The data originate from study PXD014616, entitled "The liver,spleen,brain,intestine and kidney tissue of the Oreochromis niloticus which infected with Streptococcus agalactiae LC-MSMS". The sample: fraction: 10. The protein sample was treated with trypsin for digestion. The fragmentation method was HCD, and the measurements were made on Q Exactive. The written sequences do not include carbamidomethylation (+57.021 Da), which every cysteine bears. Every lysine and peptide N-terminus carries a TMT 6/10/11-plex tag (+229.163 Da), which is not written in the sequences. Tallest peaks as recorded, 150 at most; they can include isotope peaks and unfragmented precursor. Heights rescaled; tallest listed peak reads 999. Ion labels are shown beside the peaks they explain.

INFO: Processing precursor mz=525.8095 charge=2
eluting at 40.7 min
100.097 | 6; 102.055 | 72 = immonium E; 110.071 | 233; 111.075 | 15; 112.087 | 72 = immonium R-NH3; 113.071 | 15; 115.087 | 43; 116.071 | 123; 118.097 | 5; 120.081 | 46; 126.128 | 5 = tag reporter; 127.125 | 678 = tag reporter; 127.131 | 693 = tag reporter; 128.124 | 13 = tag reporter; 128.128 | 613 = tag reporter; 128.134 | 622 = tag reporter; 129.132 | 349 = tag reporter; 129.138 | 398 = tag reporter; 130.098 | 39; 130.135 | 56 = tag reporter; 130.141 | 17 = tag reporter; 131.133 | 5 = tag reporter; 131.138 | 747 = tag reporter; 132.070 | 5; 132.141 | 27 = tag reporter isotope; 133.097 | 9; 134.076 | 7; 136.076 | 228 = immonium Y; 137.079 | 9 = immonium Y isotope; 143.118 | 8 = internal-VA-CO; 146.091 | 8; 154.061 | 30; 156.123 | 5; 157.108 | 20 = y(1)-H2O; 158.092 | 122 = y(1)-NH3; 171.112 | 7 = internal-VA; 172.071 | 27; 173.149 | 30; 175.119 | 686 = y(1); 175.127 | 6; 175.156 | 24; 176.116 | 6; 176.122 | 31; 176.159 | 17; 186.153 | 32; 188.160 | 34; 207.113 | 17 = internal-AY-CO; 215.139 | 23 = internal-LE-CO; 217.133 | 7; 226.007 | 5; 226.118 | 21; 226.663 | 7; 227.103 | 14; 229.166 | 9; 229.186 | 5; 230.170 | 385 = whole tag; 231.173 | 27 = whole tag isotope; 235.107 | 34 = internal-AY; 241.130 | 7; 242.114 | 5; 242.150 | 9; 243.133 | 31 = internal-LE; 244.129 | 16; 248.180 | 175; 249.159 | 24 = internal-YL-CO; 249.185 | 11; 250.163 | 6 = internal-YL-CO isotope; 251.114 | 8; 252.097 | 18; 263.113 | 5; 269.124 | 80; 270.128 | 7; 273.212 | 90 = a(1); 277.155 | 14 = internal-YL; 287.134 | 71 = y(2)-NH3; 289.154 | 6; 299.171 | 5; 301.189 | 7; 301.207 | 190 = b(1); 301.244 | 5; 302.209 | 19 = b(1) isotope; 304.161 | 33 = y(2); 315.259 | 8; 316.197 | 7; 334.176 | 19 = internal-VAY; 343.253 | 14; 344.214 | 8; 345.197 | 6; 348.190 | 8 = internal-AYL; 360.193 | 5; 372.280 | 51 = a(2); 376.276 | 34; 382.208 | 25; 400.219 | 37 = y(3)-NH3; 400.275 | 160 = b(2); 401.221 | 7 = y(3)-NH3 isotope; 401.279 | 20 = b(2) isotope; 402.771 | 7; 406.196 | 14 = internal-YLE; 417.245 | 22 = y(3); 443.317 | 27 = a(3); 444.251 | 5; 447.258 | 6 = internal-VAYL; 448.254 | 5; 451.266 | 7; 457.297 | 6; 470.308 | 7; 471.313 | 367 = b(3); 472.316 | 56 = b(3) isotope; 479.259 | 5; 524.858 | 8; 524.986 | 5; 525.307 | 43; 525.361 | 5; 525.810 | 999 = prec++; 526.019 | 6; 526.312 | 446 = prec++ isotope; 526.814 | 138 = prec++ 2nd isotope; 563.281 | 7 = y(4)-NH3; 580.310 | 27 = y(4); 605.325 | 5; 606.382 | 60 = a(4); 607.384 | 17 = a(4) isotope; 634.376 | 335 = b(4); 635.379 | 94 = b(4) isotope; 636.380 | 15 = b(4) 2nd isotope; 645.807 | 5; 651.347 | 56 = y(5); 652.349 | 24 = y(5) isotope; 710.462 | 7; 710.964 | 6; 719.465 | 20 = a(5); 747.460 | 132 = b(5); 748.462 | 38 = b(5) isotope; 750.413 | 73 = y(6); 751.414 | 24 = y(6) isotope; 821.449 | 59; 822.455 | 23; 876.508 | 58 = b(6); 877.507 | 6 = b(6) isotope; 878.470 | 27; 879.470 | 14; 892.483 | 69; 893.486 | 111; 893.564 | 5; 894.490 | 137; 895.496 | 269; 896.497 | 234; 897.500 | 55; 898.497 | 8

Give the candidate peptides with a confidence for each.
  AVAYLER (0.99)